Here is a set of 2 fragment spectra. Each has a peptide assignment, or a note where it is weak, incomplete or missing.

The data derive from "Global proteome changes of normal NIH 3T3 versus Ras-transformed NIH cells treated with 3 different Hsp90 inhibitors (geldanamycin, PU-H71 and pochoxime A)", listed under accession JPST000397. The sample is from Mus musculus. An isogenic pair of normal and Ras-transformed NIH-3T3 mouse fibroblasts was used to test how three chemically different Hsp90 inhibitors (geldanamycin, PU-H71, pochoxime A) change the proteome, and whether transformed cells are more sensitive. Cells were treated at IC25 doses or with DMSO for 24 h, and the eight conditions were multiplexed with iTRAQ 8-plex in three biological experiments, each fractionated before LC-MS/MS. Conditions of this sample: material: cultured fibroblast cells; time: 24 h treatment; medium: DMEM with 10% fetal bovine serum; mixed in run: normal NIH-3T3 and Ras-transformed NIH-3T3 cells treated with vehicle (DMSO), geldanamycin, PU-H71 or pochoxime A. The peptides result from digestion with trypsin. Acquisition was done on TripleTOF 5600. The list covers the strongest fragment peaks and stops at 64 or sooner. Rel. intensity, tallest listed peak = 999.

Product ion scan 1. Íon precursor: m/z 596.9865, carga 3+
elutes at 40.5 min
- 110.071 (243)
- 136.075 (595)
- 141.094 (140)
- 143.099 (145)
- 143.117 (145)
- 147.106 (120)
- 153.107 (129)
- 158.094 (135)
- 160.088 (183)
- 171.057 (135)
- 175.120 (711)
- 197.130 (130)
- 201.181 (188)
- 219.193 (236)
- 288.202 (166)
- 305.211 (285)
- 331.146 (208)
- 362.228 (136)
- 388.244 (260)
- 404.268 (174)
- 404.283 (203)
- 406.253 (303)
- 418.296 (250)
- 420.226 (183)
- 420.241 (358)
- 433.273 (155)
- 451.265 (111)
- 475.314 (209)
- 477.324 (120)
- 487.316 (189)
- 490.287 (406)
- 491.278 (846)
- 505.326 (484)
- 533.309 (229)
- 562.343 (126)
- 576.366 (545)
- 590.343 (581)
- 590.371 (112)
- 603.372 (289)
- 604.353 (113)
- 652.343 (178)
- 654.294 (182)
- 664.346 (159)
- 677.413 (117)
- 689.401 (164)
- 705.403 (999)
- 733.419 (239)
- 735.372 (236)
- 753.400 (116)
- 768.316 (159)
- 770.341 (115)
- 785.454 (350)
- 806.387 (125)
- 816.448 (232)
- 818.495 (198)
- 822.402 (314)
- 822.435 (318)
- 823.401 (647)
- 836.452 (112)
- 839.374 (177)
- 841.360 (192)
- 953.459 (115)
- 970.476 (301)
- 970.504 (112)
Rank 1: (+304.21)-DAVYTLSAMTSGIR (0.99)
Peak labels: 175.120 [y1]; 288.202 [y2]; 533.309 [y5]; 664.346 [y6]; 735.372 [y7]; 822.402 [y8]; 420.241 [b1]; 491.278 [b2]; 590.343 [b3]; 753.400 [b4]; 158.094 [y1-NH3]; 836.452 [b5-H2O]; 562.343 [a3]; 136.075 [imm(Y)]; 305.211 [intact tag]
Further peaks fit a co-eluting peptide: (+304.21)-TVAEIFGNSNYLR, charge 3, m/z 596.66; its peaks: 451.265 [y3]; 505.326 [b2]; 576.366 [b3]; 652.343 [y5]; 705.403 [b4]; 818.495 [b5]; 823.401 [y7]; 970.476 [y8]

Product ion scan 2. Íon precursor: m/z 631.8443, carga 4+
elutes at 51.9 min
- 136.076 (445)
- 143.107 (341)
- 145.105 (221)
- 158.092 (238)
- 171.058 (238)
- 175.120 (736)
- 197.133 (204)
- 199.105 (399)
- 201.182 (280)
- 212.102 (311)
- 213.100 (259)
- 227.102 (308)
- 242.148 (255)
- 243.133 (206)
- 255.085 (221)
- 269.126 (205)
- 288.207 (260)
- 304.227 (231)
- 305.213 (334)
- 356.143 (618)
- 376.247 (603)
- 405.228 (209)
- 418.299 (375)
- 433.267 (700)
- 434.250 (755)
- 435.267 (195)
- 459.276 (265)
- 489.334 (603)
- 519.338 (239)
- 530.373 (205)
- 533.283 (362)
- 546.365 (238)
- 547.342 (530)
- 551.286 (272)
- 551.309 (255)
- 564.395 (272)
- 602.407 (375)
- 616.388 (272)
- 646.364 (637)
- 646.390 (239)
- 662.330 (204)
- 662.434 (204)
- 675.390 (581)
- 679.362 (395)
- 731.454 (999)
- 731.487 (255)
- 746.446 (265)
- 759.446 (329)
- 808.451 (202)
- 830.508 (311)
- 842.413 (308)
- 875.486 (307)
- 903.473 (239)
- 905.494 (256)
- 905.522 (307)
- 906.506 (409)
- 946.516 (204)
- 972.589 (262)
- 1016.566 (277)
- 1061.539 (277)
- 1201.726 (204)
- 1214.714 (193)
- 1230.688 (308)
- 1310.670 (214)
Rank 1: (+304.21)-ALLELQLEPEELYQTFQR (0.50); else (+304.21)-ALLELQLEPEEIYQTFQR (0.50)
Peak labels for the leading candidate: 175.120 [y1]; 551.286 [y4]; 679.362 [y5]; 842.413 [y6]; 376.247 [b1]; 489.334 [b2]; 602.407 [b3]; 731.454 [b4]; 972.589 [b6]; 1214.714 [b8]; 158.092 [y1-NH3]; 533.283 [y4-H2O]; 662.330 [y5-NH3]; 356.143 [int. EPE]; 136.076 [imm(Y)]